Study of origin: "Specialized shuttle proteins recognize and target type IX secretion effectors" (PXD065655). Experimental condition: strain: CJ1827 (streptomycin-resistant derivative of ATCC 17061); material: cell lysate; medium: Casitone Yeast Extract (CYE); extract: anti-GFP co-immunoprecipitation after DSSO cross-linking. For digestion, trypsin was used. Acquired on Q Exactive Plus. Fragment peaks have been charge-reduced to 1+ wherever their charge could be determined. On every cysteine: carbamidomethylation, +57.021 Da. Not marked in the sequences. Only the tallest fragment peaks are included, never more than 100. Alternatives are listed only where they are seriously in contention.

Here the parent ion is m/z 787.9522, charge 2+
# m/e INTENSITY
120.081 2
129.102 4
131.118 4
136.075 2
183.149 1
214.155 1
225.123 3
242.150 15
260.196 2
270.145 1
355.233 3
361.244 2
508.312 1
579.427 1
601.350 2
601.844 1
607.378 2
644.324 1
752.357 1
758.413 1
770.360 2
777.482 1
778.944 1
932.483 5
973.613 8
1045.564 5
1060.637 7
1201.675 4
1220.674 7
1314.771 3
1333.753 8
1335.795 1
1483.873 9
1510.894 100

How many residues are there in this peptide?
Length: 14 residues.

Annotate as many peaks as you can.
m/z 120.081: Imm-F
m/z 214.155: a2
m/z 225.123: b2-NH3
m/z 242.150: b2
m/z 260.196: y2
m/z 355.233: b3
m/z 361.244: y3
m/z 508.312: y4
m/z 607.378: y5
m/z 777.482: y7
m/z 778.944: prec-H2O²⁺
m/z 973.613: y9
m/z 1060.637: y10
m/z 1220.674: y11
m/z 1333.753: y12

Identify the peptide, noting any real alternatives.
{"IQLCSPVGLVFTKI": "99%"}

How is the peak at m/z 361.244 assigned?
m/z: 361.244 | Ion: y3 | Description: the last 3 residues (TKI), charge 1+

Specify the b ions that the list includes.
b2 and b3.

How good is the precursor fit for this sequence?
Computed m/z 787.9524, giving -0.2 ppm error.

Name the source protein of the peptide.
6-phosphogluconolactonase (SAMN05444388_105195, A0A1M5P155), residues 357 to 370 (shared; other genes: 1).